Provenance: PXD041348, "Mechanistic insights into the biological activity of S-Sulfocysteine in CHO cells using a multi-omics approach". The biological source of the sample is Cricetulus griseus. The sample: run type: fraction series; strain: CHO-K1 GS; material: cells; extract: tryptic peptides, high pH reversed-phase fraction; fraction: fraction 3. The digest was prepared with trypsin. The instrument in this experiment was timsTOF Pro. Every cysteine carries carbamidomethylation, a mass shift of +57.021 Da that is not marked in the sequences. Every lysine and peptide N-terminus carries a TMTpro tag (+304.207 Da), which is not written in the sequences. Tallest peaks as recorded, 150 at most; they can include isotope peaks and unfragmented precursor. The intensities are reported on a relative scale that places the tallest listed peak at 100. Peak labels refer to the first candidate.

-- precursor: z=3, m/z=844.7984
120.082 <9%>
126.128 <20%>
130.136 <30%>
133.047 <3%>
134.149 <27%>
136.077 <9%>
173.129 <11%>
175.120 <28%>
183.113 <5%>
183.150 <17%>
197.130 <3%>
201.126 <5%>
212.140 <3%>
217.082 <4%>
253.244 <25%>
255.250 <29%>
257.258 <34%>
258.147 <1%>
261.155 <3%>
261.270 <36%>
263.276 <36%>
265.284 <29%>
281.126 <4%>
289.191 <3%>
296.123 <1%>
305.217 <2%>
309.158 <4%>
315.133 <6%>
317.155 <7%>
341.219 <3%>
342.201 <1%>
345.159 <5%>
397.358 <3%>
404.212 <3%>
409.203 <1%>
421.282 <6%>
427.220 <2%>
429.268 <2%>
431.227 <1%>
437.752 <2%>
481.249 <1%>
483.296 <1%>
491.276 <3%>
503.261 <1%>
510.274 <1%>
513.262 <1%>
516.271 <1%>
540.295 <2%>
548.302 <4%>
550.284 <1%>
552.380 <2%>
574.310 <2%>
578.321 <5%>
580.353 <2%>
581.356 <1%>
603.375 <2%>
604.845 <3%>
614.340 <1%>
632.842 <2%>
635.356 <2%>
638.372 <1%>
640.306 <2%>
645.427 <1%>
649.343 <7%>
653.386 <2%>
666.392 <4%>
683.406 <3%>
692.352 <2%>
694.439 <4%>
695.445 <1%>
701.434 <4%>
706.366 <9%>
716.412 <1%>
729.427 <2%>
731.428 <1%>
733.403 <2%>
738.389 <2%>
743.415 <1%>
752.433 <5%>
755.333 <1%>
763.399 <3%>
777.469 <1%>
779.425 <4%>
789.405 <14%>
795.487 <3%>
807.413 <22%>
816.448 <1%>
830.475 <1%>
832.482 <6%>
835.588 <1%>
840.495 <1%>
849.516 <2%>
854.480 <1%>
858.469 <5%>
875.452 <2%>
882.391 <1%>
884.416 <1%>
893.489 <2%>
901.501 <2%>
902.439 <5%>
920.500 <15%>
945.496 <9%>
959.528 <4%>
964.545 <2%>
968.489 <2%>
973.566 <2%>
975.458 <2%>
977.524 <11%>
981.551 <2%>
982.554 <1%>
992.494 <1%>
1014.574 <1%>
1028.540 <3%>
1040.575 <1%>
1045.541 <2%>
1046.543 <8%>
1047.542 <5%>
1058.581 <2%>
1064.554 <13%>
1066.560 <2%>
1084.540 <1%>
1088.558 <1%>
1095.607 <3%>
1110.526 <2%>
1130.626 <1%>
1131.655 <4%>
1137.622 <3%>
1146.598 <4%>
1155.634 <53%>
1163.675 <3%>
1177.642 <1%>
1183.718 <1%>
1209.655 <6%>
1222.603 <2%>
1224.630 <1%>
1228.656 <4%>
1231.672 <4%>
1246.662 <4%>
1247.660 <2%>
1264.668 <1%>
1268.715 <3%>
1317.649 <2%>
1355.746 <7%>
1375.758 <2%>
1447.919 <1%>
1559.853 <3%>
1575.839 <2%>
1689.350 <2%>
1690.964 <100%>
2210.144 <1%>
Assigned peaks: 175.12: y1 +R, 503.26: y4 +QAE, 729.43: y6 +LL, 858.47: y7 +E, 945.50: y8 +S, 1058.58: y9 +L, 1155.63: y10 +P, 578.32: y10++, 1268.72: y11 +L, 1355.75: y12 +S, 491.28: b2 +GE, 548.30: b3 +G, 649.34: b4 +T, 706.37: b5 +G, 807.41: b6 +T, 920.50: b7 +L, 977.52: b8 +G, 1064.55: b9 +S, 1177.64: b10 +I, 1264.67: b11 +S, 1040.58: y9-H2O, 1137.62: y10-H2O, 854.48: y16-H2O++, 789.41: b6-H2O, 1046.54: b9-H2O, 1246.66: b11-H2O, 779.43: a6, 427.22: int PLSE, 653.39: int PLSELL, 126.13: reporter ion, 130.14: reporter ion, 134.15: reporter ion, 1047.54: b9-H2O isotope, 1247.66: b11-H2O isotope
Possible peptides:
1. GEGTGTLGSISLPLSELLQAER, secure
Formula: C103[13C]7H187N27[15N]2O38
Precursor mass error: -1.3 ppm
Explained intensity: 36%
From protein: Extended synaptotagmin-1 (Esyt1, A0A8C2MCB3)
Neutral mass: 2531.373 Da
Stretches of unproven order: G1-E2, Q19-E21
Apparently also in the isolation window: IYLTADNLVLNLQDESFTR (3+, m/z 843.79): 581.36: b2, 795.49: b4, 882.39: y7, 981.55: b6, 1222.60: y10